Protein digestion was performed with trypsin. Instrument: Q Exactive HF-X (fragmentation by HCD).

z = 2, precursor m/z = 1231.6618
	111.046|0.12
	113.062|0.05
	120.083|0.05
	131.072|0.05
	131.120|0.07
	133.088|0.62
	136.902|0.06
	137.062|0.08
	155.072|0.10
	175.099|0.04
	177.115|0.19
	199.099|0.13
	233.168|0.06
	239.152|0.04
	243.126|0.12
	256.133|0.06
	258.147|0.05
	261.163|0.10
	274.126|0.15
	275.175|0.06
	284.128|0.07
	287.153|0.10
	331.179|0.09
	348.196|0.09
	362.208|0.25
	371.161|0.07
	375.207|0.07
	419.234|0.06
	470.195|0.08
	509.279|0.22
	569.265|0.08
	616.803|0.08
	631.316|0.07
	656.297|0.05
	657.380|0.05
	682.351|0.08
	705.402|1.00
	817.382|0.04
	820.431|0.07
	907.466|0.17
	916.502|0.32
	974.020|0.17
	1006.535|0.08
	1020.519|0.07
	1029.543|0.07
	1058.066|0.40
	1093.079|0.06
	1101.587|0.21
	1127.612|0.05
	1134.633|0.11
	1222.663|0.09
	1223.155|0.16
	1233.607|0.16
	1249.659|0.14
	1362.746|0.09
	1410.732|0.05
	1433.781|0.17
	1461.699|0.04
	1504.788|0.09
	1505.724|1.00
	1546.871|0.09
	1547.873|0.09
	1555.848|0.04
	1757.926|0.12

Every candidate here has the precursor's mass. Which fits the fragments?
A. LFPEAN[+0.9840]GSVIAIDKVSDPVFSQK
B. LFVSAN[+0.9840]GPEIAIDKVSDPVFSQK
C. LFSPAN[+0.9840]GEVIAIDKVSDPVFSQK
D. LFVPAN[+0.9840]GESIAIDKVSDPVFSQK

Pick C, LFSPAN[+0.9840]GEVIAIDKVSDPVFSQK. Counting the matched b and y ions gives 18 for A, 17 for B, 23 for C and 17 for D.

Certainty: 99%
Assigned peaks: 275.175 y2; 362.208 y3; 509.279 y4; 705.402 y6; 820.431 y7; 907.466 y8; 1006.535 y9; 1134.633 y10; 1249.659 y11; 1362.746 y12; 1433.781 y13; 1546.871 y14; 916.502 y17++; 974.020 y18++; 1058.066 y20++; 1101.587 y21++; 261.163 b2; 348.196 b3; 631.316 b6; 817.382 b8; 1029.543 b10; 1555.848 b15; 1757.926 b17; 258.147 y2-NH3; 1093.079 y21-NH3++; 233.168 a2; 1222.663 parent-H2O++; 1223.155 parent-NH3++; 256.133 int SPA; 284.128 int PAN[+0.9840]; 371.161 int SPAN[+0.9840]; 470.195 int PAN[+0.9840]GE; 569.265 int PAN[+0.9840]GEV; 120.083 imm F; 1547.873 y14 13C